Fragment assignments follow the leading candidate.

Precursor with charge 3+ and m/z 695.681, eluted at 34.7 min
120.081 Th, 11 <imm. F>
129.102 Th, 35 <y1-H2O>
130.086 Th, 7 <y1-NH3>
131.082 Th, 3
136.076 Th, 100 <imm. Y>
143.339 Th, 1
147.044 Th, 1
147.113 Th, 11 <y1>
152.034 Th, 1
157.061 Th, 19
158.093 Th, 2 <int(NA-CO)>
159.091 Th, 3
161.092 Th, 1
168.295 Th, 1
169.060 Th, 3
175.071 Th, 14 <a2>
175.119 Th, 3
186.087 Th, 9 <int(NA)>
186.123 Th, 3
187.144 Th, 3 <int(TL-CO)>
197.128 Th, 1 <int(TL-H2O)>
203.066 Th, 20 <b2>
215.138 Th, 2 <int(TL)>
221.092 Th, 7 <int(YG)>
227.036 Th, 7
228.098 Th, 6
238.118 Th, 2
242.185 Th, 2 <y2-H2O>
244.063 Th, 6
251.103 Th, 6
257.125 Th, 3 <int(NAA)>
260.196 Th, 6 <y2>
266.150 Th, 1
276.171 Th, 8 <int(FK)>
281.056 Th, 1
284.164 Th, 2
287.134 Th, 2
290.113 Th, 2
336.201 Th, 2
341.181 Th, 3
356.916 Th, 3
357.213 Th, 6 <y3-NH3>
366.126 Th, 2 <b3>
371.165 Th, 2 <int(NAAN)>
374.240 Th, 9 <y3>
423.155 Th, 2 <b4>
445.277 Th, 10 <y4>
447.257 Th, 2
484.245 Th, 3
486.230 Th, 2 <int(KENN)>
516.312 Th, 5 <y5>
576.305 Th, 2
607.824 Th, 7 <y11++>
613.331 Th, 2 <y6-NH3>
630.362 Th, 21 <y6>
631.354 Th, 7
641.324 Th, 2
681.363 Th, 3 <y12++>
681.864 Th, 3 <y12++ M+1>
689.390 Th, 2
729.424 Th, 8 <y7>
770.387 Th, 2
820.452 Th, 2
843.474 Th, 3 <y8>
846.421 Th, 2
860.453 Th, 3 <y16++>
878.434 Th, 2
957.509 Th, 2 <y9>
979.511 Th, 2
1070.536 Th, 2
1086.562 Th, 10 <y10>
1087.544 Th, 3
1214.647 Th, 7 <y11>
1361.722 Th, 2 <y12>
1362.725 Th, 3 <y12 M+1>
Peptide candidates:
1) SDYGSTLFKENNVNAANLK | 0.99
Calculated monoisotopic mass: 2084.0174 Da; Matched intensity: 76%; Cleavages seen: 15 of 18; From protein: Heat shock protein 101 (PF3D7_1116800, Q8IIJ8); Protein's organism: Plasmodium falciparum; Residues whose order the peaks leave open: S1-D2, S5-L7

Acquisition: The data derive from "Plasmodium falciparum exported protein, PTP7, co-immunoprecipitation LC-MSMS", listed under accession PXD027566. Species: Plasmodium falciparum 3D7. Conditions of this sample: material: infected red blood cells, mid-trophozoite stage; genotype: PTP7-GFP endogenous tag; treatment: GFP-Trap pull-down of PTP7-GFP; time: mid-trophozoite stage; medium: RPMI 1640 with human serum and AlbuMAX II, human red blood cells; extract: co-immunoprecipitation eluate (GFP-Trap). Digestion: trypsin. Data were collected on Q Exactive HF.